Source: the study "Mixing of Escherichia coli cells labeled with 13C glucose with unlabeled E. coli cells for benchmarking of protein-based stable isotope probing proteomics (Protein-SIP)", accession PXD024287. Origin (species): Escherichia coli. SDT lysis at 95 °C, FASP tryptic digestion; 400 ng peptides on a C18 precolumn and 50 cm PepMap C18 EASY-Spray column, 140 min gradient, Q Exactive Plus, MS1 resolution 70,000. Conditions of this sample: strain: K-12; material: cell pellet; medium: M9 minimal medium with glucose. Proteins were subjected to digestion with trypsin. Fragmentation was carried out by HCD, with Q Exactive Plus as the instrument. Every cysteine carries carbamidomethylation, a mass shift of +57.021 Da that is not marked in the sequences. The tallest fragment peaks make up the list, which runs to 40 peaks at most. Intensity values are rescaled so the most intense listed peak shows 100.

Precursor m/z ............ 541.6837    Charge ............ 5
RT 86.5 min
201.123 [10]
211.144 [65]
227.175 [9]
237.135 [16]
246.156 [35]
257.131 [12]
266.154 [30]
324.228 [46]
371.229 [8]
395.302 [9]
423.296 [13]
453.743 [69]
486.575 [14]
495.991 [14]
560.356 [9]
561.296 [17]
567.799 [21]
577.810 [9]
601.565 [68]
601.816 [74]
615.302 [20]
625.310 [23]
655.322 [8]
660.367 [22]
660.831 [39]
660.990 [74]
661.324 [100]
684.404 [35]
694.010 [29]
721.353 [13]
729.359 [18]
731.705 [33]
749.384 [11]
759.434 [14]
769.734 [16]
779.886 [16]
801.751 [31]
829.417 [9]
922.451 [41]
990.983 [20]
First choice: IGMPLLVHGEVTHADIDIFDREAR [almost certain, 99%]
PTMs: none | Chemical formula: C119H190N34O36S | Monoisotopic mass: 2703.3803 Da | Intensity explained: 71% | Precursor neutral mass: 2703.382 Da | Order not shown by the fragments: I1-M3, P4-L5, G9-E10, I16-D17, I18-D20, R21-E22, A23-R24
Labelled peaks:
ion	m/z
internal VT	201.123
internal PL	211.144
internal LL	227.175
internal VH	237.135
y2	246.156
y4^2	266.154
internal PLL	324.228
internal PLLV	423.296
y7^2	453.743
y12^3	486.575
internal PLLVH	560.356
y9^2	567.799
y16^3	615.302
y10^2	625.310
y11^2	660.831
y17^3	660.990
y17^3 13C	661.324
y18^3	694.010
y12^2	729.359
y19^3	731.705
y13^2	779.886
y21^3	801.751
y14^2	829.417
y16^2	922.451
y17^2	990.983